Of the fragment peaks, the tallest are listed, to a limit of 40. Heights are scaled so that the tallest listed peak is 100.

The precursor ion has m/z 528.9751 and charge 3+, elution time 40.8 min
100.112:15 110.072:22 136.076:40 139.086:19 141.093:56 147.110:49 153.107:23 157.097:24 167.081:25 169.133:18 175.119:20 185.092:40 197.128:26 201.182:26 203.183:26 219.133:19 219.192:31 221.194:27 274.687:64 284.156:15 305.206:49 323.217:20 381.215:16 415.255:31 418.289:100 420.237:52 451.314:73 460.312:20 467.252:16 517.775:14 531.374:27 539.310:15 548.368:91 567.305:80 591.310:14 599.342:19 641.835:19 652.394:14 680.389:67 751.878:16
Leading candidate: (+304.21)-DFILEDPK(+304.21) (confidence 0.99)
Mods: an iTRAQ 8-plex tag on the N-terminus and an iTRAQ 8-plex tag on K8
Explained intensity: 34%
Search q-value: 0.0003
Protein's organism: Penaeus vannamei
Measured neutral mass: 1583.903 Da
Residues whose order the peaks leave open: L4-D6
Peaks accounted for: 451.314 [y_1]; 548.368 [y_2]; 274.687 [y_2++]; 420.237 [b_1]; 567.305 [b_2]; 680.389 [b_3]; 539.310 [a_2]; 652.394 [a_3]

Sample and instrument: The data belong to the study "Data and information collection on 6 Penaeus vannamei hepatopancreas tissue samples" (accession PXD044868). The sample derives from Penaeus vannamei. The sample: material: hepatopancreas; treatment: white spot syndrome virus infection; time: 12 h post infection. Enzymatic digestion was performed using trypsin. Instrument = Q Exactive HF.